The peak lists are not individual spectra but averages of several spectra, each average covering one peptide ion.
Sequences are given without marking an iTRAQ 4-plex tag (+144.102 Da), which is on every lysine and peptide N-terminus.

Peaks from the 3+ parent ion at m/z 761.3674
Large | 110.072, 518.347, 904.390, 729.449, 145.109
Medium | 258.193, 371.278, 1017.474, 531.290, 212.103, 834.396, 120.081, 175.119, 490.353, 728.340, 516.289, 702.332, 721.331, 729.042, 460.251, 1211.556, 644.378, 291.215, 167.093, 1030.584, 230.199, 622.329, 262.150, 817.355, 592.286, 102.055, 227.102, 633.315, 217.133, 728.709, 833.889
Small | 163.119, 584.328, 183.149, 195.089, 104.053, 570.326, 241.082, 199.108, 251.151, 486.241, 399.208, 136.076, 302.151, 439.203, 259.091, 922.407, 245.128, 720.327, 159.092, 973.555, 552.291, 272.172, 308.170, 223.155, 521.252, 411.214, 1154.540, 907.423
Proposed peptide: LIFPNPFGHLSDS[Phospho]FSHSR, probability 95%
Modified residues: phosphorylation on S13
Formula: C99[13C]3H149N27[15N]O30P
Theoretical neutral mass: 2281.0803 Da
Share of listed intensity explained: 71%
Protein: Sequestosome-1 (Sqstm1, Q64337)
Location: 166-183
Taxon: Mus musculus
Order taken from the database: P4-N5, P6-F7, L10-S13
Annotation: y(1) +R = 175.119, y(2) +S = 262.150, y(3) +H = 399.208, y(4) +S = 486.241, y(5) +F = 633.315, b(1) +L = 258.193, b(2) +I = 371.278, b(3) +F = 518.347, b(5) +PN = 729.449, b(7) +PF = 973.555, b(8) +G = 1030.584, b(9)++ +H = 584.328, y(2)-NH3 = 245.128, y(6)-H3PO4 = 702.332, y(7)-H3PO4 = 817.355, y(8)-H3PO4 = 904.390, y(9)-H3PO4 = 1017.474, y(10)-H3PO4 = 1154.540, y(11)-H3PO4 = 1211.556, y(13)-H3PO4++ = 728.340, y(15)-H3PO4++ = 833.889, y(16)-H3PO4++ = 907.423, a(1) = 230.199, a(3) = 490.353, precursor-H3PO4+++ = 728.709, int GH-CO = 167.093, int GH = 195.089, int PN = 212.103, int HL-CO = 223.155, int HL = 251.151, int PFG = 302.151, int GHL = 308.170, int PFGH = 439.203, int PFGHL = 552.291, immonium H = 110.072, immonium F = 120.081, intact tag = 145.109, precursor-H3PO4+++ isotope = 729.042

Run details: The sample material stems from Mus musculus. The technique used to fragment the peptides was HCD.